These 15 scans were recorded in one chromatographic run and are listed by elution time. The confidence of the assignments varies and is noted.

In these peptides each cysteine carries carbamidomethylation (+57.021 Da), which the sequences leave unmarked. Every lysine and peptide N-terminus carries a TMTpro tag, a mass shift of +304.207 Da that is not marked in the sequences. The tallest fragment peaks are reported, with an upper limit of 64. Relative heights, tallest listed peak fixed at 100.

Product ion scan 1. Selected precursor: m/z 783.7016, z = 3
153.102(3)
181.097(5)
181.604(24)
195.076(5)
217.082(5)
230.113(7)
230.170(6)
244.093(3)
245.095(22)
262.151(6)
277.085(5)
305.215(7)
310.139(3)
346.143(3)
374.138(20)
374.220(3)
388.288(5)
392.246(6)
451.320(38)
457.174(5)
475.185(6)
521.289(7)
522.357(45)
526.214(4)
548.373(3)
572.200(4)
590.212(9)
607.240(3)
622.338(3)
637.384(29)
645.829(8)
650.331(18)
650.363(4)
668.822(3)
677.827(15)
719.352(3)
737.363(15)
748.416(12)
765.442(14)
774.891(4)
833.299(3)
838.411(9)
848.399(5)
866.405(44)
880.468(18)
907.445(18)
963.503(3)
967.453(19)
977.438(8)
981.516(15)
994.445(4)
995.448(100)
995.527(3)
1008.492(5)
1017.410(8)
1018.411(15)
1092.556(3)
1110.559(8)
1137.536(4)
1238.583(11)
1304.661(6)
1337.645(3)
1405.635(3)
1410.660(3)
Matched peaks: 451.320: y_1 +K, 522.357: y_2 +A, 637.384: y_3 +N(+0.98), 765.442: y_4 +Q, 880.468: y_5 +D, 981.516: y_6 +T, 1110.559: y_7 +E, 677.827: y_9²⁺ +PM(+15.99), 392.246: b_1 +S, 521.289: b_2 +E, 650.331: b_3 +E, 737.363: b_4 +S, 866.405: b_5 +E, 995.448: b_6 +E, 748.416: y_4-NH3, 963.503: y_6-H2O, 1092.556: y_7-H2O, 645.829: y_9-CH4SO²⁺, 668.822: y_9-H2O²⁺, 719.352: b_4-H2O, 848.399: b_5-H2O, 977.438: b_6-H2O, 1405.635: b_10-CH4SO, 622.338: a_3, 838.411: a_5, 967.453: a_6, 217.082: int. ES, 244.093: int. DQ, 245.095: int. PM(+15.99), 277.085: int. M(+15.99)E, 374.138: int. EPM(+15.99), 475.185: int. PM(+15.99)ET, 590.212: int. PM(+15.99)ETD, 305.215: cleaved tag
Peptide candidates:
1) SEESEEPM(+15.99)ETDQN(+0.98)AK, probability 0.90
2) SEESEEP(+15.99)METDQN(+0.98)AK, probability 0.10
The peaks do not settle the modification site.
PTMs: oxidation on M8 and deamidation on N13; Intensity explained: 75%; Cleavages seen: 13 of 14; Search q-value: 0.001; Neutral mass: 2348.083 Da; Order not shown by the fragments: P7-M8

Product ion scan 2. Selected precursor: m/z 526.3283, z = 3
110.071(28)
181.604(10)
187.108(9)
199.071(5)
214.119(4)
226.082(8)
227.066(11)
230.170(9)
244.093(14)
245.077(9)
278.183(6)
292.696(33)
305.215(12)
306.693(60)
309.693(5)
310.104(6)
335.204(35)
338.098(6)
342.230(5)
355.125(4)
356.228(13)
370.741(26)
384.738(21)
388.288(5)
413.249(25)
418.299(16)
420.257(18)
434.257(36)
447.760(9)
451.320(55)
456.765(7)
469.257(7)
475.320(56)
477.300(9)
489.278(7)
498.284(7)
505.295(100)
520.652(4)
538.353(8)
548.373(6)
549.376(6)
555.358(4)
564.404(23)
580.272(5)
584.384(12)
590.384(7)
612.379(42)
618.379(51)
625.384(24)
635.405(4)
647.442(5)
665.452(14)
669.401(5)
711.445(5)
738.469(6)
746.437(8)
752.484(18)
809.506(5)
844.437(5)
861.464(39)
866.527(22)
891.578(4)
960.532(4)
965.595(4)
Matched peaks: 451.320: y_1 +K, 418.299: b_1 +L, 555.358: b_2 +H, 278.183: b_2²⁺, 110.071: imm(H), 305.215: cleaved tag
Peptide candidates:
1) LHRQERK picked at isotope +2, probability 0.45
2) LHRQ(+0.98)ERK picked at isotope +1, probability 0.15
3) anything else, probability 0.40
The 1 Da shift has two readings: isotope or deamidation.
Neutral mass: 1575.963 Da (M+2 peak)

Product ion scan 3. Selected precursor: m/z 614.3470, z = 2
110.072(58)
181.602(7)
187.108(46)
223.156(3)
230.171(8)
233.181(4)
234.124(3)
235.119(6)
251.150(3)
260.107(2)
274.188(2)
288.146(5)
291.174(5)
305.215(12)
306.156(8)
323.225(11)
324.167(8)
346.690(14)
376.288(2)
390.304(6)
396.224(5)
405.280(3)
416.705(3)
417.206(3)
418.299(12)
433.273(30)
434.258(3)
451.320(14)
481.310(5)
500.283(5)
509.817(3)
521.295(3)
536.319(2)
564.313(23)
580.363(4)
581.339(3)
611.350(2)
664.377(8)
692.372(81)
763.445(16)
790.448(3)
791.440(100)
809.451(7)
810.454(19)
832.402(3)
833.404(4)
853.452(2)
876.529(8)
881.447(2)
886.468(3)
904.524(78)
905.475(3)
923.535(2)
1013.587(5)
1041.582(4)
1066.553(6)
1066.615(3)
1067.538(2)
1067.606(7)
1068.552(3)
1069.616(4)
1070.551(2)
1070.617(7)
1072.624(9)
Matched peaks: 187.108: y_2 +PA, 324.167: y_3 +H, 536.319: y_5 +VL, 664.377: y_6 +Q, 433.273: b_1 +Q, 564.313: b_2 +M, 692.372: b_3 +Q, 791.440: b_4 +V, 904.524: b_5 +L, 1041.582: b_6 +H, 521.295: b_6²⁺, 306.156: y_3-H2O, 405.280: a_1, 763.445: a_4, 876.529: a_5, 1013.587: a_6, 223.156: int. LH-CO, 235.119: int. HP, 251.150: int. LH, 260.107: int. MQ, 110.072: imm(H), 305.215: cleaved tag
Peptide candidates:
1) QMQVLHPA, probability 0.98
PTMs: only the fixed ones; Intensity explained: 70%; Cleavages seen: 6 of 7; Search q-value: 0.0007; Neutral mass: 1226.679 Da; Specificity: one end was not made by the enzyme; Order not shown by the fragments: P7-A8

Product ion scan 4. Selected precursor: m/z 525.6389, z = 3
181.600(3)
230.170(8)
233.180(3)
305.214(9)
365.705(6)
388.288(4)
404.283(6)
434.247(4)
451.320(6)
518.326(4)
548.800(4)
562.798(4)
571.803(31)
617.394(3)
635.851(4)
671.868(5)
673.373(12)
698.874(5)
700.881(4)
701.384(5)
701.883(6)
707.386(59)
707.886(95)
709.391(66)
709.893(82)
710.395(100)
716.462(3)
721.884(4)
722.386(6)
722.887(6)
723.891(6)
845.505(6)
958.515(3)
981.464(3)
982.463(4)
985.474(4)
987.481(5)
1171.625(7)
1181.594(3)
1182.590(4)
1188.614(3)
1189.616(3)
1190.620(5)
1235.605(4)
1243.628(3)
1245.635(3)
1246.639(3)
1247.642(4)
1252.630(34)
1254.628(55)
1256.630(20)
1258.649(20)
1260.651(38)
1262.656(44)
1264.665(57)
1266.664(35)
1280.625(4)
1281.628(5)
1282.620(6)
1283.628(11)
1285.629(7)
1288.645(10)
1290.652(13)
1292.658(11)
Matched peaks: nothing assigned
Peptide candidates: unidentified
Neutral mass: 1573.895 Da

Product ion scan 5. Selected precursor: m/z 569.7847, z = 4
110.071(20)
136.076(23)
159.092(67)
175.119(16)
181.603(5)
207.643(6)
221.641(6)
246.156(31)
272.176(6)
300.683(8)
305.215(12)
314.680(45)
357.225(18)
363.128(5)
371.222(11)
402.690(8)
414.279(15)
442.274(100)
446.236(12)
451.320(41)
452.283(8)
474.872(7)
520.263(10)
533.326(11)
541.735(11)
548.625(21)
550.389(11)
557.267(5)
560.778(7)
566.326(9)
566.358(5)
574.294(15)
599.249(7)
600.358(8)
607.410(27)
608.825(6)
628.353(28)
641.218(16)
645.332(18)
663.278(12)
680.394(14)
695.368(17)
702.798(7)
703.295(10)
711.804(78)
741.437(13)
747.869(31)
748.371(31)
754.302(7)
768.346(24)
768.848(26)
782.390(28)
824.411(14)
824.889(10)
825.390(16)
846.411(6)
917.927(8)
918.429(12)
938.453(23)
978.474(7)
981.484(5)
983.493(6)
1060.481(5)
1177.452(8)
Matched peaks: 175.119: y_1 +R, 246.156: y_2 +A, 446.236: y_4 +AE, 574.294: y_5 +Q, 645.332: y_6 +A, 782.390: y_7 +H, 1060.481: y_9 +YD, 599.249: y_10²⁺ +D(+21.98), 663.278: y_11²⁺ +Q, 711.804: y_12²⁺ +P, 474.872: y_12³⁺, 768.346: y_13²⁺ +L, 824.889: y_14²⁺ +I, 917.927: y_15²⁺ +W, 442.274: b_1 +H, 221.641: b_1²⁺, 628.353: b_2 +W, 314.680: b_2²⁺, 741.437: b_3 +I, 371.222: b_3²⁺, 608.825: b_7²⁺, 747.869: b_9²⁺ +YD, 557.267: y_5-NH3, 702.798: y_12-H2O²⁺, 703.295: y_12-NH3²⁺, 414.279: a_1, 600.358: a_2, 363.128: int. PQD(+21.98), 641.218: int. PQD(+21.98)YD, 110.071: imm(H), 136.076: imm(Y), 159.092: imm(W), 305.215: cleaved tag, 748.371: b_9²⁺+i, 768.848: y_13²⁺+i, 825.390: y_14²⁺+i, 918.429: y_15²⁺+i
Peptide candidates:
1) HWILPQDYDHAQAEAR and a sodium ion in place of a proton (+21.982 Da), position not fixed by the fragments, probability 0.90
Neutral mass: 2275.110 Da

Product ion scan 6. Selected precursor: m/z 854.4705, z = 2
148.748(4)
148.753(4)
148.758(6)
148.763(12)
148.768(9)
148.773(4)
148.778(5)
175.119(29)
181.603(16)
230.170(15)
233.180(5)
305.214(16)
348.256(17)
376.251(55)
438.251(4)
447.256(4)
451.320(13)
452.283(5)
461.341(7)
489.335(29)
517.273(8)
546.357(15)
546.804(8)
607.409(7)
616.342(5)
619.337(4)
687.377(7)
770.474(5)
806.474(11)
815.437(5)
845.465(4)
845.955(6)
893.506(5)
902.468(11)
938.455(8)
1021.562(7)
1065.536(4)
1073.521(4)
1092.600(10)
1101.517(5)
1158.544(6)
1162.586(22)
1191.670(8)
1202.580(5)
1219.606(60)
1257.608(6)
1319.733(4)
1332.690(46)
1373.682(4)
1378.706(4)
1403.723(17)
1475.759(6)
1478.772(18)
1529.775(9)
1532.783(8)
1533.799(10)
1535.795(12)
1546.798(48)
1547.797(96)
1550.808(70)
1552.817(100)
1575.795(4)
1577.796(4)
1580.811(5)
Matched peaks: 175.119: y_1 +R, 517.273: y_4 +QVD, 616.342: y_5 +V, 687.377: y_6 +A, 815.437: y_7 +Q, 902.468: y_8 +S, 1065.536: y_9 +Y, 1162.586: y_10 +P, 1219.606: y_11 +G, 1332.690: y_12 +I, 376.251: b_1 +A, 489.335: b_2 +I, 546.357: b_3 +G, 806.474: b_5 +PY, 893.506: b_6 +S, 1021.562: b_7 +Q, 1092.600: b_8 +A, 1191.670: b_9 +V, 1319.733: b_10 +Q, 1202.580: y_11-NH3, 348.256: a_1, 461.341: a_2, 845.465: parent-H2O²⁺, 845.955: parent-NH3²⁺, 305.214: cleaved tag
Peptide candidates:
1) AIGPYSQAVQVDR, probability 0.99
PTMs: only the fixed ones; Intensity explained: 41%; Cleavages seen: 11 of 12; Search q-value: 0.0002; Neutral mass: 1706.926 Da; Specificity: one end was not made by the enzyme; Order not shown by the fragments: V11-D12

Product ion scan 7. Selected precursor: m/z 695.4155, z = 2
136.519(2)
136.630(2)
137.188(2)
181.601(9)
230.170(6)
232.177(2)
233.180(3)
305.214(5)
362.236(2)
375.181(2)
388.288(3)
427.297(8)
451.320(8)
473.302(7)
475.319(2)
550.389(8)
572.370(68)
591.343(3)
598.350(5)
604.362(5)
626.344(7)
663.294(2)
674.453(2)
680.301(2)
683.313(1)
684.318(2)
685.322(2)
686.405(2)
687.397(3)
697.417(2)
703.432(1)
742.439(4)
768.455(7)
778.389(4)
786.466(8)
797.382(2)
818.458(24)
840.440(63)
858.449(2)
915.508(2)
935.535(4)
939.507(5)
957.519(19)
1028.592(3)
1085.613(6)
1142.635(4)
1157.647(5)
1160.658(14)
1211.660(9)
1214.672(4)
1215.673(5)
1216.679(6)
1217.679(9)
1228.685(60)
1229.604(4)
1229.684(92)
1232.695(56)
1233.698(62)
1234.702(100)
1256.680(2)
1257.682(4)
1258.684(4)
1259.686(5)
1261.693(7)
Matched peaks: 451.320: y_1 +K, 550.389: y_2 +V, 687.397: y_3 +D(+21.98), 786.466: y_4 +V, 915.508: y_5 +E, 1028.592: y_6 +L, 362.236: b_1 +G, 475.319: b_2 +L, 604.362: b_3 +E, 703.432: b_4 +V, 840.440: b_5 +D(+21.98), 939.507: b_6 +V, 768.455: y_4-H2O, 686.405: parent-H2O²⁺, 305.214: cleaved tag
Peptide candidates:
1) GLEVDVK + a sodium ion in place of a proton (+21.982 Da) (site open), probability 0.90
Neutral mass: 1388.816 Da

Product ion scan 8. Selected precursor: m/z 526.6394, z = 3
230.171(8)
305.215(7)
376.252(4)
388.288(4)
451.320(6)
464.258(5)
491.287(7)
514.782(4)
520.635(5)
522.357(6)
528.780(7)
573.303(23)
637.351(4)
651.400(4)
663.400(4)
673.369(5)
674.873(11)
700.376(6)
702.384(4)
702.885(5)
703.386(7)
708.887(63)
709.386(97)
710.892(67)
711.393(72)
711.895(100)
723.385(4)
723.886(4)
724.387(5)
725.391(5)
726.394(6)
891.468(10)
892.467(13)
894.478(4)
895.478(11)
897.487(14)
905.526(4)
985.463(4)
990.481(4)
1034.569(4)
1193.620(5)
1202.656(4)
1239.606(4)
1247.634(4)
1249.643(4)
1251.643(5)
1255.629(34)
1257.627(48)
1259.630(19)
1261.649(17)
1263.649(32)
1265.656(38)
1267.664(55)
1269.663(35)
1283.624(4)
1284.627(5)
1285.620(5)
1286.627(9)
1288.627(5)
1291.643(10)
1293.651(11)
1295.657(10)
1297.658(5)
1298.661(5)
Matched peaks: nothing assigned
Peptide candidates: no reliable match
Neutral mass: 1576.896 Da

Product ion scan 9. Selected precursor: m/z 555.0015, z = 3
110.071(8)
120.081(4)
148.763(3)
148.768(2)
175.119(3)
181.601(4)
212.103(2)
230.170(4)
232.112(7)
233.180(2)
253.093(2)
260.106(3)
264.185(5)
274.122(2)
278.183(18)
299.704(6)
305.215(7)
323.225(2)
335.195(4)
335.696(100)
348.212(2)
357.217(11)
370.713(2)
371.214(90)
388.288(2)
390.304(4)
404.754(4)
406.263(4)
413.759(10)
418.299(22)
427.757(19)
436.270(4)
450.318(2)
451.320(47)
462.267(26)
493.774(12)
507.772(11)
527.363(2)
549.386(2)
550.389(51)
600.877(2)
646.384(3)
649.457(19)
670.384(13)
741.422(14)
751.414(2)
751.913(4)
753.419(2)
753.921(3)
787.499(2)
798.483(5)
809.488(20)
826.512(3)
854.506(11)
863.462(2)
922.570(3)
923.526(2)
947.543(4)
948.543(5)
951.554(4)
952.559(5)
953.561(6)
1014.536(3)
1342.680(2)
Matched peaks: 451.320: y_1 +K, 550.389: y_2 +V, 649.457: y_3 +V, 809.488: y_4 +C, 922.570: y_5 +L, 418.299: b_1 +L, 278.183: b_2²⁺ +H, 670.384: b_3 +D, 335.696: b_3²⁺, 741.422: b_4 +A, 371.214: b_4²⁺, 854.506: b_5 +L, 427.757: b_5²⁺, 1014.536: b_6 +C, 507.772: b_6²⁺, 390.304: a_1, 527.363: a_2, 826.512: a_5, 232.112: int. CV-CO, 253.093: int. HD, 260.106: int. CV, 274.122: int. LC, 110.071: imm(H), 305.215: cleaved tag
Peptide candidates:
1) LHDALCVVK, probability 0.99
PTMs: only the fixed ones; Intensity explained: 73%; Cleavages seen: 8 of 8; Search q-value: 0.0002; Neutral mass: 1661.983 Da; Specificity: one end was not made by the enzyme; Order not shown by the fragments: none

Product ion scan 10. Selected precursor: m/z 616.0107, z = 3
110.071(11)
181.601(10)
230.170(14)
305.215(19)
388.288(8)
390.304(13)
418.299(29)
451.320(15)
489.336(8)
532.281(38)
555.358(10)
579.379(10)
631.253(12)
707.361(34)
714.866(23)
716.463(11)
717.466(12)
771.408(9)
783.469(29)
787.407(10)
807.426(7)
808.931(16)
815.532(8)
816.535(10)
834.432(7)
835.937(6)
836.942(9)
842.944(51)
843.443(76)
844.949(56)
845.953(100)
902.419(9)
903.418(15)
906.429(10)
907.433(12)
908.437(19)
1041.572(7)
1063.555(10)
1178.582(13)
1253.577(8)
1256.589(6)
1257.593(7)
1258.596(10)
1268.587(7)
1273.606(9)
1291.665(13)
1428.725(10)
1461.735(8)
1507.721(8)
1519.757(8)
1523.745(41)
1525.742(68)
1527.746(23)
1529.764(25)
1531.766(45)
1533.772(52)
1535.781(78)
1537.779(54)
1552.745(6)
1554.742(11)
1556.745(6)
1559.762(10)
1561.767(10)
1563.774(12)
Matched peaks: nothing assigned
Peptide candidates: no reliable match
Neutral mass: 1845.010 Da

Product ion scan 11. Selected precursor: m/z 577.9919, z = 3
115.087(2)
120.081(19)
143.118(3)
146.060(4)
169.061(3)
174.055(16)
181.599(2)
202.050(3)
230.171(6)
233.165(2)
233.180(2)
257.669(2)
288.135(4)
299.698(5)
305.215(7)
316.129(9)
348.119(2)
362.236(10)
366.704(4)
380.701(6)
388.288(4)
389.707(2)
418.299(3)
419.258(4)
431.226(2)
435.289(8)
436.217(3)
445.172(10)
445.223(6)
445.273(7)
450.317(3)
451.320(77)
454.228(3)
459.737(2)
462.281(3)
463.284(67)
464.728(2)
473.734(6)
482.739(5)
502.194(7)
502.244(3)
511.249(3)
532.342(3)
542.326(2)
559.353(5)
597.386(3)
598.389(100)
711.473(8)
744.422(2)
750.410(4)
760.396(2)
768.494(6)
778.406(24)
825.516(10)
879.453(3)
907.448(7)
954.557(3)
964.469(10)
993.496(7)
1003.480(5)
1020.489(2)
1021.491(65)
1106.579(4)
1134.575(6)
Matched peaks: 451.320: y_1 +K, 598.389: y_2 +F, 299.698: y_2²⁺, 711.473: y_3 +L, 768.494: y_4 +G, 825.516: y_5 +G, 954.557: y_6 +E, 362.236: b_1 +G, 463.284: b_2 +T, 778.406: b_4 +PW(+31.99), 907.448: b_5 +E, 964.469: b_6 +G, 1021.491: b_7 +G, 1134.575: b_8 +L, 445.273: b_2-H2O, 542.326: b_3-H2O, 760.396: b_4-H2O, 1003.480: b_7-H2O, 435.289: a_2, 532.342: a_3, 750.410: a_4, 879.453: a_5, 993.496: a_7, 1106.579: a_8, 288.135: int. PW(+31.99)-CO, 316.129: int. PW(+31.99), 348.119: int. W(+31.99)E, 445.172: int. PW(+31.99)E, 502.194: int. PW(+31.99)EG, 120.081: imm(F), 305.215: cleaved tag
Peptide candidates:
1) GTPW(+31.99)EGGLFK, probability 0.90
PTMs: dioxidation on W4; Intensity explained: 80%; Cleavages seen: 8 of 9; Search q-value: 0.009; Neutral mass: 1730.954 Da; Order not shown by the fragments: P3-W4

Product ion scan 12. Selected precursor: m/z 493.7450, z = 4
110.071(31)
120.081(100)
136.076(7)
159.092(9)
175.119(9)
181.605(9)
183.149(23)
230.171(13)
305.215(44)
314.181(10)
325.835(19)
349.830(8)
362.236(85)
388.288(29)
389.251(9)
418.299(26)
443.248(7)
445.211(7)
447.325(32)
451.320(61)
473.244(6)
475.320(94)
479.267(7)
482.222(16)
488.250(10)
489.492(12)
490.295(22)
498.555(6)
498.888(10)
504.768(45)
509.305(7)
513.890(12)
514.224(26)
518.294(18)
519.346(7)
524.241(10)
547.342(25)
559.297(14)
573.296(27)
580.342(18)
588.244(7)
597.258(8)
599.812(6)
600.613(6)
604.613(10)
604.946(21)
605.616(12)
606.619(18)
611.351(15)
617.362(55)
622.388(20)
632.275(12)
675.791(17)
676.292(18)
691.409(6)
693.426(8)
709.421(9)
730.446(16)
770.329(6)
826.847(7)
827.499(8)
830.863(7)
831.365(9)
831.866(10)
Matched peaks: 451.320: y_1 +K, 611.351: y_2 +C, 632.275: y_7²⁺, 675.791: y_8²⁺ +S, 362.236: b_1 +G, 475.320: b_2 +L, 622.388: b_3 +F, 709.421: b_4 +S, 588.244: y_6-NH3²⁺, 691.409: b_4-H2O, 447.325: a_2, 489.492: parent-NH3⁴⁺, 120.081: imm(F), 159.092: imm(W), 305.215: cleaved tag, 676.292: y_8²⁺+i
Peptide candidates:
1) GLFSANDWQCK with a calcium ion in place of two protons (+37.947 Da) (unlocalised), probability 0.90
Neutral mass: 1970.951 Da

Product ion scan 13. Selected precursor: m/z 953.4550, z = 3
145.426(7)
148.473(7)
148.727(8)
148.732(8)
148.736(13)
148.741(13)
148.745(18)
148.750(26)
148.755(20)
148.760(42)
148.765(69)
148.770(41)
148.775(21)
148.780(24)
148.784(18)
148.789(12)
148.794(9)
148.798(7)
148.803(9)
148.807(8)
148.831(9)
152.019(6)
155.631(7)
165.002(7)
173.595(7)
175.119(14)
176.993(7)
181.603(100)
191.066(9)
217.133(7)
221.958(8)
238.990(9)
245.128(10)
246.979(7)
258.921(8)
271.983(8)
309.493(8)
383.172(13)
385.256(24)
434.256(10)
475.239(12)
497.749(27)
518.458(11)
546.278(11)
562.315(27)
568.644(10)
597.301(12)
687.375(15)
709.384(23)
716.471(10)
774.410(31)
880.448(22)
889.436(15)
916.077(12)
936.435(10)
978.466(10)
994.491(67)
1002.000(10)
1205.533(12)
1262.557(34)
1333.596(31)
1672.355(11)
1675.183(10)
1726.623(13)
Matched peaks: 175.119: y_1 +R, 385.256: y_3 +PL, 687.375: y_6 +SSQ, 774.410: y_7 +S, 889.436: y_8 +N(+0.98), 1205.533: y_11 +NSD, 1262.557: y_12 +G, 1333.596: y_13 +A, 434.256: b_1 +E, 562.315: b_2 +Q, 709.384: b_3 +F, 880.448: b_5 +GN, 994.491: b_6 +N
Peptide candidates:
1) EQFGNNPFSSLAGNSDN(+0.98)SSSQPLR, probability 0.99
PTMs: deamidation on N17; Intensity explained: 29%; Cleavages seen: 13 of 23; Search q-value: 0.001; Neutral mass: 2857.343 Da; Order not shown by the fragments: G4-N5, P7-L11, N14-D16, S19-Q21, P22-L23

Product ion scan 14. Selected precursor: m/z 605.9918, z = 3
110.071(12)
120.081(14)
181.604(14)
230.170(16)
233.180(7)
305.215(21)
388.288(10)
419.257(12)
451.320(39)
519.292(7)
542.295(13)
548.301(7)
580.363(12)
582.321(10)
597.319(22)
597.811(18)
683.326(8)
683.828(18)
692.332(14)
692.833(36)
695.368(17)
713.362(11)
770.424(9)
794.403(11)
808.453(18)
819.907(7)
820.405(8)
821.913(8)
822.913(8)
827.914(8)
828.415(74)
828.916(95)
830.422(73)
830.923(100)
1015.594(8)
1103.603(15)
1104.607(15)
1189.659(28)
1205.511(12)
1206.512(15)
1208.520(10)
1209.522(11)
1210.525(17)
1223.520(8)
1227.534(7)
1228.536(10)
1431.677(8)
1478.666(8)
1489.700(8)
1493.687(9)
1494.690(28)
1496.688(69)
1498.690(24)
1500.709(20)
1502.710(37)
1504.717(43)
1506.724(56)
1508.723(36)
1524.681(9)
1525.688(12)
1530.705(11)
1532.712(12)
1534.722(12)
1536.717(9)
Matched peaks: nothing assigned
Peptide candidates: not identified
Neutral mass: 1814.954 Da

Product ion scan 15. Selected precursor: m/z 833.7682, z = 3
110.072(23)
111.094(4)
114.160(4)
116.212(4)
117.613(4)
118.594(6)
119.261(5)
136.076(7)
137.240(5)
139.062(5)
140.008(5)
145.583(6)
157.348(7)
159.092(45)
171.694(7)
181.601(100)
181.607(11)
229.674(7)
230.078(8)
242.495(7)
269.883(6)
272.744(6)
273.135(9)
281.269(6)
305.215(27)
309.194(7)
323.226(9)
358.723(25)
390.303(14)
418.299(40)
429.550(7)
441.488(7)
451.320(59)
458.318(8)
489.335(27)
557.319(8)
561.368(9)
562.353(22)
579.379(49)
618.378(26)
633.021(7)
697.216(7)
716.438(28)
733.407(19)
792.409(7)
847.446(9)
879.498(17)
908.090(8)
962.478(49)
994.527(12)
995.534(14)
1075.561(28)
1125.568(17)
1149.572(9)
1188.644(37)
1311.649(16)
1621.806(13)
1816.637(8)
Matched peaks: 451.320: y_1 +K, 579.379: y_2 +Q, 716.438: y_3 +H, 358.723: y_3²⁺, 879.498: y_4 +Y, 994.527: y_5 +D, 1125.568: y_6 +M, 1311.649: y_7 +W, 418.299: b_1 +I, 489.335: b_2 +A, 618.378: b_3 +E, 733.407: b_4 +N(+0.98), 847.446: b_5 +N, 962.478: b_6 +D, 1075.561: b_7 +L, 1188.644: b_8 +L, 561.368: y_2-H2O, 562.353: y_2-NH3, 390.303: a_1, 230.078: int. N(+0.98)N, 110.072: imm(H), 136.076: imm(Y), 159.092: imm(W), 305.215: cleaved tag, 995.534: y_5+i
Peptide candidates:
1) IAEN(+0.98)NDLLWMDYHQK, probability 0.98
PTMs: deamidation on N4; Intensity explained: 66%; Cleavages seen: 14 of 14; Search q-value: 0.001; Neutral mass: 2498.283 Da; Order not shown by the fragments: none

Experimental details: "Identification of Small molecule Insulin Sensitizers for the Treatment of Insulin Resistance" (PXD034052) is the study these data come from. The biological source of the sample is Mus musculus. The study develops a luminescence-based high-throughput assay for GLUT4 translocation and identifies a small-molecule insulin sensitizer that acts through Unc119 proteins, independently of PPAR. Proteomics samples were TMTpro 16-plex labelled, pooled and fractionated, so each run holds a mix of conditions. The proteins had been digested by trypsin. MS2 spectra: HCD, acquired on Orbitrap Eclipse.